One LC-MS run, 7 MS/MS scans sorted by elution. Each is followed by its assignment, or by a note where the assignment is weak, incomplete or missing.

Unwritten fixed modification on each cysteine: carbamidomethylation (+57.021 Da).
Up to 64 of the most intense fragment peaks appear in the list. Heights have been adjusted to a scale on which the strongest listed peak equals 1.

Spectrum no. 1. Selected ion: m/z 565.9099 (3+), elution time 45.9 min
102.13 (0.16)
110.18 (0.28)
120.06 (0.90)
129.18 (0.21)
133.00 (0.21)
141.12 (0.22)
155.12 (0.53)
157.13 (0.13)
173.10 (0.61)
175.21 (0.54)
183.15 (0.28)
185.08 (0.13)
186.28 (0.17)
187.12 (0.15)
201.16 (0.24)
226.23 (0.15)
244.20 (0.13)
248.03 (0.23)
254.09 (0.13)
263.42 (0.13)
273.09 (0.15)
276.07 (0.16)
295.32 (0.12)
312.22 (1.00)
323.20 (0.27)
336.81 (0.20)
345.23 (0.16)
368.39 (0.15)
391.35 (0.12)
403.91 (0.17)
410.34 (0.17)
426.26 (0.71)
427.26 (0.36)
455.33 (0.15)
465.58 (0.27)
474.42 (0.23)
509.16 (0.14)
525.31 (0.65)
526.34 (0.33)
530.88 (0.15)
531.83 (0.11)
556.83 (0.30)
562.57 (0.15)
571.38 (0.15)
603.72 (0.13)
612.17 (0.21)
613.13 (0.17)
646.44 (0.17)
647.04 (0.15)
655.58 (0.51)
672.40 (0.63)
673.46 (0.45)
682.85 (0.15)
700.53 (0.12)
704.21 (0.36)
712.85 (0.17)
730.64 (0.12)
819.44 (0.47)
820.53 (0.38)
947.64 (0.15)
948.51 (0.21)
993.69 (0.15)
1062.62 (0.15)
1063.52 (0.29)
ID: EAANSCDQ[Deamidated]FFVNHR (likely, 75%) / EAANSCDQFFVN[Deamidated]HR (unlikely, 10%) / EAAN[Deamidated]SCDQFFVNHR (unlikely, 10%)
The fragments leave the site open.
Assigned peaks (first sequence):
102.13 (0.16) = a1
110.18 (0.28) = imm. H
120.06 (0.90) = imm. F
129.18 (0.21) = ?
133.00 (0.21) = ?
141.12 (0.22) = ?
155.12 (0.53) = ?
157.13 (0.13) = ?
173.10 (0.61) = a2
175.21 (0.54) = y1
183.15 (0.28) = b2-H2O
185.08 (0.13) = ?
186.28 (0.17) = ?
187.12 (0.15) = ?
201.16 (0.24) = b2
226.23 (0.15) = ?
244.20 (0.13) = a3
248.03 (0.23) = ?
254.09 (0.13) = ?
263.42 (0.13) = y4 2+
273.09 (0.15) = ?
276.07 (0.16) = ?
295.32 (0.12) = ?
312.22 (1.00) = y2
323.20 (0.27) = ?
336.81 (0.20) = y5 2+
345.23 (0.16) = ?
368.39 (0.15) = ?
391.35 (0.12) = ?
403.91 (0.17) = ?
410.34 (0.17) = y6 2+
426.26 (0.71) = y3
427.26 (0.36) = ?
455.33 (0.15) = ?
465.58 (0.27) = ?
474.42 (0.23) = ?
509.16 (0.14) = ?
525.31 (0.65) = y4
526.34 (0.33) = ?
530.88 (0.15) = ?
531.83 (0.11) = ?
556.83 (0.30) = ?
562.57 (0.15) = ?
571.38 (0.15) = ?
603.72 (0.13) = ?
612.17 (0.21) = y9 2+
613.13 (0.17) = ?
646.44 (0.17) = ?
647.04 (0.15) = ?
655.58 (0.51) = y10 2+
672.40 (0.63) = y5
673.46 (0.45) = ?
682.85 (0.15) = ?
700.53 (0.12) = ?
704.21 (0.36) = ?
712.85 (0.17) = y11 2+
730.64 (0.12) = ?
819.44 (0.47) = y6
820.53 (0.38) = ?
947.64 (0.15) = ?
948.51 (0.21) = y7
993.69 (0.15) = ?
1062.62 (0.15) = ?
1063.52 (0.29) = y8

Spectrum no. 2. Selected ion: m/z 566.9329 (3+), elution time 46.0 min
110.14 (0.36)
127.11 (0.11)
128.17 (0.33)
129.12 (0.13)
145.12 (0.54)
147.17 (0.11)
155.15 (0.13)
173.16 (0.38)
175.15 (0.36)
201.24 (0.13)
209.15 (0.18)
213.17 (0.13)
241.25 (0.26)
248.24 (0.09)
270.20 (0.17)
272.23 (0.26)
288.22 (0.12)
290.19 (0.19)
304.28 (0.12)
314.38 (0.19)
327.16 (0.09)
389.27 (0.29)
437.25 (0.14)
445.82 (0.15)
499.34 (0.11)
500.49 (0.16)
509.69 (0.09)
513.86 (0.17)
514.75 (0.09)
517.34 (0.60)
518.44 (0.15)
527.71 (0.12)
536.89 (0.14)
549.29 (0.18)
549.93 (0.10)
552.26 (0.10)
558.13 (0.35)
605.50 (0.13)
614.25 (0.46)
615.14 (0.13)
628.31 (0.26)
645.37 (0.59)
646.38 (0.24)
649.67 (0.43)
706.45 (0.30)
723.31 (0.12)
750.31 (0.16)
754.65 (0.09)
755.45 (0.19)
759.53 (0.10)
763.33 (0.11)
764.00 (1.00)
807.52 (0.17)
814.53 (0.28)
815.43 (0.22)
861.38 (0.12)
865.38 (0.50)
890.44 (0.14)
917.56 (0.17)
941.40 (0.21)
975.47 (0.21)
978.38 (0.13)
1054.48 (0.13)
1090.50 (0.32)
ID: ATDIAHN[Deamidated]CGLQQVDR (confident, 98%)
Modifications: deamidation on N7
Calculated mass: 1697.7791 Da
Assigned peaks:
110.14 (0.36) = imm. H
127.11 (0.11) = ?
128.17 (0.33) = ?
129.12 (0.13) = ?
145.12 (0.54) = a2
147.17 (0.11) = ?
155.15 (0.13) = b2-H2O
173.16 (0.38) = b2
175.15 (0.36) = y1
201.24 (0.13) = ?
209.15 (0.18) = ?
213.17 (0.13) = ?
241.25 (0.26) = ?
248.24 (0.09) = ?
270.20 (0.17) = b3-H2O
272.23 (0.26) = ?
288.22 (0.12) = b3
290.19 (0.19) = y2
304.28 (0.12) = ?
314.38 (0.19) = ?
327.16 (0.09) = ?
389.27 (0.29) = y3
437.25 (0.14) = ?
445.82 (0.15) = ?
499.34 (0.11) = y4-H2O
500.49 (0.16) = ?
509.69 (0.09) = ?
513.86 (0.17) = ?
514.75 (0.09) = ?
517.34 (0.60) = y4
518.44 (0.15) = y4 iso1
527.71 (0.12) = b10 2+
536.89 (0.14) = ?
549.29 (0.18) = ?
549.93 (0.10) = ?
552.26 (0.10) = ?
558.13 (0.35) = ?
605.50 (0.13) = ?
614.25 (0.46) = y10 2+
615.14 (0.13) = ?
628.31 (0.26) = y5-NH3
645.37 (0.59) = y5
646.38 (0.24) = y5 iso1
649.67 (0.43) = y11 2+
706.45 (0.30) = y12 2+
723.31 (0.12) = ?
750.31 (0.16) = ?
754.65 (0.09) = ?
755.45 (0.19) = ?
759.53 (0.10) = ?
763.33 (0.11) = ?
764.00 (1.00) = y13 2+
807.52 (0.17) = ?
814.53 (0.28) = y14 2+
815.43 (0.22) = ?
861.38 (0.12) = ?
865.38 (0.50) = ?
890.44 (0.14) = ?
917.56 (0.17) = ?
941.40 (0.21) = b9
975.47 (0.21) = y8
978.38 (0.13) = ?
1054.48 (0.13) = b10
1090.50 (0.32) = y9

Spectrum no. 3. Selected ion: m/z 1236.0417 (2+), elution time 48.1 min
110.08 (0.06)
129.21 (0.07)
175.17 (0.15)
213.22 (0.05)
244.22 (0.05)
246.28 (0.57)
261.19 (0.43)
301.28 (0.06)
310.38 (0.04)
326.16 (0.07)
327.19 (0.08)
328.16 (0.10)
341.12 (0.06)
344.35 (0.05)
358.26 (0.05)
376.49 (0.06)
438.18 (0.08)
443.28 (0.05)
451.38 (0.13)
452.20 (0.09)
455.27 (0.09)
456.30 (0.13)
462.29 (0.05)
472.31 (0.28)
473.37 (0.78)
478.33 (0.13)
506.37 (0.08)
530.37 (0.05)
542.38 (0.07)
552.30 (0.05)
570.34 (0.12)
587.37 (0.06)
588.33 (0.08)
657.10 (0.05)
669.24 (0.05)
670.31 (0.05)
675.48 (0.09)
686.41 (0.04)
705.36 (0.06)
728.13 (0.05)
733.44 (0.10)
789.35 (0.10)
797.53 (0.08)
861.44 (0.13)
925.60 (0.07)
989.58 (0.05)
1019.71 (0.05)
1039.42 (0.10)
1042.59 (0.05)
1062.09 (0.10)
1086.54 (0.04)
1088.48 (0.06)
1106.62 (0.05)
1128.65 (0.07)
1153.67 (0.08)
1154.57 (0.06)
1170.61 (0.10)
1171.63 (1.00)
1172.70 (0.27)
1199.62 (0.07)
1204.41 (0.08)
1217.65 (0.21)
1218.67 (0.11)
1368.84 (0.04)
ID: LM[Oxidation]ATHYQQTNLDSYNSDPNN[Deamidated]K (likely, 75%) / LM[Oxidation]ATHYQQTNLDSYNSDPN[Deamidated]NK (unlikely, 25%)
The fragments leave the site open.
Assigned peaks (first sequence):
110.08 (0.06) = imm. H
129.21 (0.07) = y1-H2O
175.17 (0.15) = ?
213.22 (0.05) = ?
244.22 (0.05) = ?
246.28 (0.57) = ?
261.19 (0.43) = b2
301.28 (0.06) = ?
310.38 (0.04) = ?
326.16 (0.07) = ?
327.19 (0.08) = ?
328.16 (0.10) = ?
341.12 (0.06) = ?
344.35 (0.05) = ?
358.26 (0.05) = y3-H2O
376.49 (0.06) = ?
438.18 (0.08) = ?
443.28 (0.05) = ?
451.38 (0.13) = ?
452.20 (0.09) = ?
455.27 (0.09) = y4-H2O
456.30 (0.13) = y4-NH3
462.29 (0.05) = ?
472.31 (0.28) = ?
473.37 (0.78) = y4
478.33 (0.13) = ?
506.37 (0.08) = ?
530.37 (0.05) = ?
542.38 (0.07) = a5
552.30 (0.05) = b5-H2O
570.34 (0.12) = b5
587.37 (0.06) = ?
588.33 (0.08) = y5
657.10 (0.05) = ?
669.24 (0.05) = ?
670.31 (0.05) = ?
675.48 (0.09) = y6
686.41 (0.04) = ?
705.36 (0.06) = a6
728.13 (0.05) = ?
733.44 (0.10) = b6
789.35 (0.10) = y7
797.53 (0.08) = ?
861.44 (0.13) = b7
925.60 (0.07) = ?
989.58 (0.05) = b8
1019.71 (0.05) = ?
1039.42 (0.10) = y9
1042.59 (0.05) = ?
1062.09 (0.10) = ?
1086.54 (0.04) = ?
1088.48 (0.06) = ?
1106.62 (0.05) = ?
1128.65 (0.07) = ?
1153.67 (0.08) = ?
1154.57 (0.06) = ?
1170.61 (0.10) = y20-H2O 2+
1171.63 (1.00) = ?
1172.70 (0.27) = ?
1199.62 (0.07) = ?
1204.41 (0.08) = b10
1217.65 (0.21) = ?
1218.67 (0.11) = ?
1368.84 (0.04) = ?

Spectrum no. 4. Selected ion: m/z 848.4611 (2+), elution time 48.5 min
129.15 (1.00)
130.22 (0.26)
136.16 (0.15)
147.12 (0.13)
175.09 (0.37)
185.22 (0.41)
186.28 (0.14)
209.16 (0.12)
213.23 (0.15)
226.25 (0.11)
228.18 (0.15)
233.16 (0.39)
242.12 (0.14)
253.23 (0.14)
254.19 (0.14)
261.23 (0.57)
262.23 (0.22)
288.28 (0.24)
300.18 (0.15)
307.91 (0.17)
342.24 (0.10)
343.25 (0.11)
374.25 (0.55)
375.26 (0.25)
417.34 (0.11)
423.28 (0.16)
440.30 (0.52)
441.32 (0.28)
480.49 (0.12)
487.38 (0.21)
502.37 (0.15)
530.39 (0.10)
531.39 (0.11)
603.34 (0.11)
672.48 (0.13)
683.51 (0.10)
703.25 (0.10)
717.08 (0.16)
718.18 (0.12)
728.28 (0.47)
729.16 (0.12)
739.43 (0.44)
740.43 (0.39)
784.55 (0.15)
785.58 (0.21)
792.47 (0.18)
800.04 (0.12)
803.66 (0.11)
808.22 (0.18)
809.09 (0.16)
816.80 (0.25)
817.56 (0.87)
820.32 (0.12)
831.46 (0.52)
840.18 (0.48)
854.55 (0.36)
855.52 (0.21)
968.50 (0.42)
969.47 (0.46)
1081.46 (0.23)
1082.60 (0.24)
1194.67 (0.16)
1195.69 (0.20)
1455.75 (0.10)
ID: IKPYLLNN[Deamidated]GQNPPAR (likely, 65%) / IKPYLLNNGQN[Deamidated]PPAR (unlikely, 20%) / IKPYLLNNGQ[Deamidated]NPPAR (unlikely, 10%)
The fragments leave the site open.
Assigned peaks (first sequence):
129.15 (1.00) = ?
130.22 (0.26) = ?
136.16 (0.15) = imm. Y
147.12 (0.13) = ?
175.09 (0.37) = y1
185.22 (0.41) = ?
186.28 (0.14) = ?
209.16 (0.12) = ?
213.23 (0.15) = ?
226.25 (0.11) = ?
228.18 (0.15) = y2-H2O
233.16 (0.39) = ?
242.12 (0.14) = b2
253.23 (0.14) = ?
254.19 (0.14) = ?
261.23 (0.57) = ?
262.23 (0.22) = ?
288.28 (0.24) = ?
300.18 (0.15) = ?
307.91 (0.17) = ?
342.24 (0.10) = ?
343.25 (0.11) = y3
374.25 (0.55) = ?
375.26 (0.25) = ?
417.34 (0.11) = ?
423.28 (0.16) = y4-NH3
440.30 (0.52) = y4
441.32 (0.28) = ?
480.49 (0.12) = ?
487.38 (0.21) = ?
502.37 (0.15) = b4
530.39 (0.10) = ?
531.39 (0.11) = ?
603.34 (0.11) = ?
672.48 (0.13) = ?
683.51 (0.10) = ?
703.25 (0.10) = ?
717.08 (0.16) = ?
718.18 (0.12) = ?
728.28 (0.47) = b6 or y13 2+
729.16 (0.12) = ?
739.43 (0.44) = y7
740.43 (0.39) = ?
784.55 (0.15) = ?
785.58 (0.21) = ?
792.47 (0.18) = ?
800.04 (0.12) = ?
803.66 (0.11) = ?
808.22 (0.18) = ?
809.09 (0.16) = ?
816.80 (0.25) = ?
817.56 (0.87) = ?
820.32 (0.12) = ?
831.46 (0.52) = ?
840.18 (0.48) = ?
854.55 (0.36) = y8
855.52 (0.21) = y8 iso1
968.50 (0.42) = y9
969.47 (0.46) = ?
1081.46 (0.23) = y10
1082.60 (0.24) = ?
1194.67 (0.16) = y11
1195.69 (0.20) = ?
1455.75 (0.10) = ?

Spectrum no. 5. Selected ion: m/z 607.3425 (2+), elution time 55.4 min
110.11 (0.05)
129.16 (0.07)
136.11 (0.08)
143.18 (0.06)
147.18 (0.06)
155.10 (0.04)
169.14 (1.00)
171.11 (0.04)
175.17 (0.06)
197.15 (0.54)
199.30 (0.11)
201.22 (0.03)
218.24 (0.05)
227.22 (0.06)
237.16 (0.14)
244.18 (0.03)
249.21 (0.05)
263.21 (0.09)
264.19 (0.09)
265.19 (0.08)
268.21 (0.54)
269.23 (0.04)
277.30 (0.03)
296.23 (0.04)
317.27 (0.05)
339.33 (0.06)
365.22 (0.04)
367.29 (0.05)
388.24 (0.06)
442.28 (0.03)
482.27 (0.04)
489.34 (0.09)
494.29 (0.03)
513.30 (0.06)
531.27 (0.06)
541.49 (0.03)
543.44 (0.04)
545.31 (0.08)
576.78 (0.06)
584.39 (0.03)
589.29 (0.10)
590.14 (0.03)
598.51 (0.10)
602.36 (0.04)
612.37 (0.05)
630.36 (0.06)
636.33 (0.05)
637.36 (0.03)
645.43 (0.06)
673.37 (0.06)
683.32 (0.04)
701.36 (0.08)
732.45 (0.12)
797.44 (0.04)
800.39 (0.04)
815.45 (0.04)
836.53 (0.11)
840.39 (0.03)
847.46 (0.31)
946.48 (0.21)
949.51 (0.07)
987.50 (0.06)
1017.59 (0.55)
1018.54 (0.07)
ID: [Delta:H(2)C(2)]-AVAVDSGVTAVAK (likely, 80%)
Assigned peaks:
110.11 (0.05) = ?
129.16 (0.07) = y1-H2O
136.11 (0.08) = ?
143.18 (0.06) = ?
147.18 (0.06) = y1
155.10 (0.04) = ?
169.14 (1.00) = a2
171.11 (0.04) = ?
175.17 (0.06) = ?
197.15 (0.54) = b2
199.30 (0.11) = ?
201.22 (0.03) = y2-NH3
218.24 (0.05) = y2
227.22 (0.06) = ?
237.16 (0.14) = ?
244.18 (0.03) = ?
249.21 (0.05) = ?
263.21 (0.09) = ?
264.19 (0.09) = ?
265.19 (0.08) = ?
268.21 (0.54) = b3
269.23 (0.04) = ?
277.30 (0.03) = ?
296.23 (0.04) = ?
317.27 (0.05) = y3
339.33 (0.06) = a4
365.22 (0.04) = ?
367.29 (0.05) = b4
388.24 (0.06) = y4
442.28 (0.03) = ?
482.27 (0.04) = b5
489.34 (0.09) = y5
494.29 (0.03) = ?
513.30 (0.06) = ?
531.27 (0.06) = ?
541.49 (0.03) = ?
543.44 (0.04) = ?
545.31 (0.08) = ?
576.78 (0.06) = ?
584.39 (0.03) = ?
589.29 (0.10) = ?
590.14 (0.03) = ?
598.51 (0.10) = p-H2O 2+
602.36 (0.04) = ?
612.37 (0.05) = ?
630.36 (0.06) = ?
636.33 (0.05) = ?
637.36 (0.03) = ?
645.43 (0.06) = y7
673.37 (0.06) = ?
683.32 (0.04) = ?
701.36 (0.08) = ?
732.45 (0.12) = y8
797.44 (0.04) = ?
800.39 (0.04) = ?
815.45 (0.04) = ?
836.53 (0.11) = ?
840.39 (0.03) = ?
847.46 (0.31) = y9
946.48 (0.21) = y10
949.51 (0.07) = ?
987.50 (0.06) = ?
1017.59 (0.55) = y11
1018.54 (0.07) = y11 iso1

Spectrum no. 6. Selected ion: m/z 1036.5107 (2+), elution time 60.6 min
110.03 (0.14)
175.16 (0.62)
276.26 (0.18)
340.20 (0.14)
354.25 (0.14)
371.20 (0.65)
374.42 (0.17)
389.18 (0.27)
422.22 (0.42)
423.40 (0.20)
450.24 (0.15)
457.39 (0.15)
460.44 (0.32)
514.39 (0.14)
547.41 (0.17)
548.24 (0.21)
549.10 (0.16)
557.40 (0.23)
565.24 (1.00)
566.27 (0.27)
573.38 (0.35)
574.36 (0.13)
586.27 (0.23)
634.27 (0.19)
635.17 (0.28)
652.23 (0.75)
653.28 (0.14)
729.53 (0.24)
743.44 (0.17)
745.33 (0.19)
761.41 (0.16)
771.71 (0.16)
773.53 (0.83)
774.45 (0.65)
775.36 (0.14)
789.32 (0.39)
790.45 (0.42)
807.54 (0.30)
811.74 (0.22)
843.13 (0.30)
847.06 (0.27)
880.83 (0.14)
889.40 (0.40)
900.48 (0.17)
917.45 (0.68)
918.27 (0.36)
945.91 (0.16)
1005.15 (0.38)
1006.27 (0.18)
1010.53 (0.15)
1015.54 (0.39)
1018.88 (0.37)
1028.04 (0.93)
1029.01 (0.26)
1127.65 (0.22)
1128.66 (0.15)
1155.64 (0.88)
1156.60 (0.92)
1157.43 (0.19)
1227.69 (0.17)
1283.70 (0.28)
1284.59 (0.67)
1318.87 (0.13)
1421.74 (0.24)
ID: [Delta:H(2)C(2)]-QGTHDSHGAPLGDAEIALTR (probable, 90%)
Modifications: an acetaldehyde adduct on the N-terminus
Calculated mass: 2071.0083 Da
Assigned peaks:
110.03 (0.14) = imm. H
175.16 (0.62) = y1
276.26 (0.18) = y2
340.20 (0.14) = ?
354.25 (0.14) = ?
371.20 (0.65) = y3-H2O
374.42 (0.17) = ?
389.18 (0.27) = y3
422.22 (0.42) = a4
423.40 (0.20) = ?
450.24 (0.15) = b4
457.39 (0.15) = ?
460.44 (0.32) = y4
514.39 (0.14) = ?
547.41 (0.17) = ?
548.24 (0.21) = b5-NH3
549.10 (0.16) = ?
557.40 (0.23) = ?
565.24 (1.00) = b5
566.27 (0.27) = b5 iso1
573.38 (0.35) = y5
574.36 (0.13) = y5 iso1
586.27 (0.23) = ?
634.27 (0.19) = b6-H2O
635.17 (0.28) = b6-NH3
652.23 (0.75) = b6
653.28 (0.14) = b6 iso1
729.53 (0.24) = ?
743.44 (0.17) = ?
745.33 (0.19) = ?
761.41 (0.16) = a7
771.71 (0.16) = ?
773.53 (0.83) = y7
774.45 (0.65) = ?
775.36 (0.14) = ?
789.32 (0.39) = b7
790.45 (0.42) = ?
807.54 (0.30) = ?
811.74 (0.22) = ?
843.13 (0.30) = ?
847.06 (0.27) = ?
880.83 (0.14) = ?
889.40 (0.40) = a9
900.48 (0.17) = b9-NH3
917.45 (0.68) = b9
918.27 (0.36) = b9 iso1
945.91 (0.16) = ?
1005.15 (0.38) = ?
1006.27 (0.18) = ?
1010.53 (0.15) = ?
1015.54 (0.39) = ?
1018.88 (0.37) = ?
1028.04 (0.93) = ?
1029.01 (0.26) = ?
1127.65 (0.22) = b11
1128.66 (0.15) = b11 iso1
1155.64 (0.88) = y11
1156.60 (0.92) = ?
1157.43 (0.19) = ?
1227.69 (0.17) = ?
1283.70 (0.28) = y13
1284.59 (0.67) = ?
1318.87 (0.13) = ?
1421.74 (0.24) = ?

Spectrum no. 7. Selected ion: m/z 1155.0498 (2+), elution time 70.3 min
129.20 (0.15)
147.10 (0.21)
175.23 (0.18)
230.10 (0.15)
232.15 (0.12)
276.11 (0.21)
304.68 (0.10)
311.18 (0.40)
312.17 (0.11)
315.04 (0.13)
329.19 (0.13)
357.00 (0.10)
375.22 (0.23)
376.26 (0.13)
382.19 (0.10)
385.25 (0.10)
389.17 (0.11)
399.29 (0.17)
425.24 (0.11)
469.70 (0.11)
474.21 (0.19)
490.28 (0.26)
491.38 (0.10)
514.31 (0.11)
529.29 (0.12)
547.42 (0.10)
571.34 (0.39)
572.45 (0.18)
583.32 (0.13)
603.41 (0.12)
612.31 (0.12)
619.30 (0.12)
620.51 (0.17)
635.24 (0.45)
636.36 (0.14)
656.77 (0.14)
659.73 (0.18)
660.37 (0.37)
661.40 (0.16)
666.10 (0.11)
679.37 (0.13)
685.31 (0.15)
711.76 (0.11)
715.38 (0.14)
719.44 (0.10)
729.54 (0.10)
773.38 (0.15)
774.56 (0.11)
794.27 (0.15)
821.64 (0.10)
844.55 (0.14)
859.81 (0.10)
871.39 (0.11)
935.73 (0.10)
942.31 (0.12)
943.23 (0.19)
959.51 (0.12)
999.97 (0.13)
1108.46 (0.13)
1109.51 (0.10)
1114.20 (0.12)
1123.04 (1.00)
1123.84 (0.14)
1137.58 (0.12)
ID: SRM[Oxidation]EDGTESVEGQIIGLDVEK via the M+1 peak (confident, 99%)
Modifications: oxidation on M3
Calculated mass: 2307.0900 Da
Assigned peaks:
129.20 (0.15) = ?
147.10 (0.21) = y1
175.23 (0.18) = ?
230.10 (0.15) = ?
232.15 (0.12) = ?
276.11 (0.21) = y2
304.68 (0.10) = ?
311.18 (0.40) = ?
312.17 (0.11) = ?
315.04 (0.13) = ?
329.19 (0.13) = ?
357.00 (0.10) = ?
375.22 (0.23) = y3
376.26 (0.13) = ?
382.19 (0.10) = ?
385.25 (0.10) = ?
389.17 (0.11) = ?
399.29 (0.17) = ?
425.24 (0.11) = ?
469.70 (0.11) = ?
474.21 (0.19) = ?
490.28 (0.26) = y4
491.38 (0.10) = y4 iso1
514.31 (0.11) = ?
529.29 (0.12) = ?
547.42 (0.10) = ?
571.34 (0.39) = ?
572.45 (0.18) = ?
583.32 (0.13) = ?
603.41 (0.12) = y5
612.31 (0.12) = ?
619.30 (0.12) = ?
620.51 (0.17) = ?
635.24 (0.45) = b5
636.36 (0.14) = b5 iso1
656.77 (0.14) = ?
659.73 (0.18) = ?
660.37 (0.37) = y6
661.40 (0.16) = y6 iso1
666.10 (0.11) = ?
679.37 (0.13) = ?
685.31 (0.15) = ?
711.76 (0.11) = ?
715.38 (0.14) = ?
719.44 (0.10) = ?
729.54 (0.10) = ?
773.38 (0.15) = y7
774.56 (0.11) = ?
794.27 (0.15) = ?
821.64 (0.10) = ?
844.55 (0.14) = ?
859.81 (0.10) = ?
871.39 (0.11) = ?
935.73 (0.10) = ?
942.31 (0.12) = ?
943.23 (0.19) = ?
959.51 (0.12) = y18 2+
999.97 (0.13) = ?
1108.46 (0.13) = b10
1109.51 (0.10) = b10 iso1
1114.20 (0.12) = ?
1123.04 (1.00) = ?
1123.84 (0.14) = ?
1137.58 (0.12) = ?

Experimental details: Sample conditions: organism: Salmonella enterica serovar Typhimurium; material: cells; medium: M9CA medium with glucose. Protein digestion was performed with trypsin. Instrument = Orbitrap Fusion Lumos. MS2 resolution: low (0.5 m/z tolerance).